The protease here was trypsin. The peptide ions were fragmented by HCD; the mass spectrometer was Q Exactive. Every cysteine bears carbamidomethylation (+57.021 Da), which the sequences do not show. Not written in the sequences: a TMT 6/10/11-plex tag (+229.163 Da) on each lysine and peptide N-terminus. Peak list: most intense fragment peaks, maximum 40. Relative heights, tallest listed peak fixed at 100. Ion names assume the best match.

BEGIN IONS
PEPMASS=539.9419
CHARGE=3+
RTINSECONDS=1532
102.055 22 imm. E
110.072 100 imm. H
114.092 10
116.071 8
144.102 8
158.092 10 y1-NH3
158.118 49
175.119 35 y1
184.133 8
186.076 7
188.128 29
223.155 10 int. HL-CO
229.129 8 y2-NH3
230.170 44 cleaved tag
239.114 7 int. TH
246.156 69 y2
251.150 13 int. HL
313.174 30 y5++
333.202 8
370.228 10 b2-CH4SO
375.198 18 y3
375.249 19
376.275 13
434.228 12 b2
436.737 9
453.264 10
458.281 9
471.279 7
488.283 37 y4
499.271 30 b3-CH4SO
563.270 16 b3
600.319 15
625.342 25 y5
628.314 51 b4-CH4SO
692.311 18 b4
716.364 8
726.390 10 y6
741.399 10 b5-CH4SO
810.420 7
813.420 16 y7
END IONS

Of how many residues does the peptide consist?
Its length is 12 residues.

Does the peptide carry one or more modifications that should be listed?
Yes. Present: oxidation on M2.

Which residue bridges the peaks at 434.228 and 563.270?
Between the peaks lies a gap of 129.042, matching glutamate (E), for which the residue mass is 129.043.

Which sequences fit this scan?
1. GM[+15.9949]EELSTHLEAR	very strong, 99%

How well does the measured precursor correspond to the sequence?
Calculated m/z: 539.9416; error: +0.5 ppm.

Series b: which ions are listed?
b2, b3 and b4.